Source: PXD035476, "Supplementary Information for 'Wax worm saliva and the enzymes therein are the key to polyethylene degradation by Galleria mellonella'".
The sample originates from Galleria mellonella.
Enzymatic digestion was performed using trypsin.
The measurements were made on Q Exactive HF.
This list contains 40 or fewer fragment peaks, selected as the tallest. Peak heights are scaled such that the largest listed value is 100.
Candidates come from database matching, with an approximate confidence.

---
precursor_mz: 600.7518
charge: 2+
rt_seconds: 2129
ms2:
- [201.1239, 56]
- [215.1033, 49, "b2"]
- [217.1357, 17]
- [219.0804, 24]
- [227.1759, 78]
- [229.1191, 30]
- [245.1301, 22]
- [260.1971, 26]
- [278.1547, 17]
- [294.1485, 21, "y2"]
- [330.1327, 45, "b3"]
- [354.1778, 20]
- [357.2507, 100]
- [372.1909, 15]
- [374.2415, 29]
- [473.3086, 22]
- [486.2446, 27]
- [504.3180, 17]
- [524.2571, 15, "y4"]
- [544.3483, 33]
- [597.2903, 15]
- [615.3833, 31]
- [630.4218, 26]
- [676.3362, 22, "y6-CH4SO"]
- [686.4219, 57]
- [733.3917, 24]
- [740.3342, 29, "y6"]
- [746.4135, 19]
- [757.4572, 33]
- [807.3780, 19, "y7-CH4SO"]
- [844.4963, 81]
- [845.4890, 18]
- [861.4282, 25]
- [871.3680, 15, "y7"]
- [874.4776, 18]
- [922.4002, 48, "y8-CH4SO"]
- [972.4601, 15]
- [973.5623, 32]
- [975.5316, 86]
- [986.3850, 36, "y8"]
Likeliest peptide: DVDMSEMVM[Oxidation]K
P(correct): 0.60
Other possibilities: DVDMSEM[Oxidation]VMK (0.40)
The fragments leave the site open.
Observed mass: 1199.489 Da